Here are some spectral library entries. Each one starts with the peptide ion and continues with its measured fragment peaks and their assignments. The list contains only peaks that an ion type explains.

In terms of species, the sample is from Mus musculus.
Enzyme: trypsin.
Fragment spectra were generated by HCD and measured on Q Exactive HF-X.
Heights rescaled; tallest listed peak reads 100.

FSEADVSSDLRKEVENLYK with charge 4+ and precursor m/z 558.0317
159.076	4	internal AD-CO
175.069	4	internal SS
187.072	4	internal AD
187.107	20	internal VS
189.086	28	internal SE-CO
199.071	4	internal SE-H2O
207.112	36	a2+
217.080	29	internal SE
235.108	17	b2+
298.102	10	internal EAD-H2O
310.176	20	y2+
316.112	7	internal EAD
346.139	8	b3-H2O+
364.149	4	b3+
403.144	12	internal SEAD
527.609	6	y13+++
550.215	8	b5+
646.370	36	y10++
747.404	23	y12++
747.901	24	y12++ iso1
782.402	7	y13-NH3++
790.918	100	y13++
831.945	5	y14-NH3++
840.452	26	y14++
897.965	34	y15++
924.485	7	y16-H2O++
933.484	34	y16++
Match confidence: high, 99%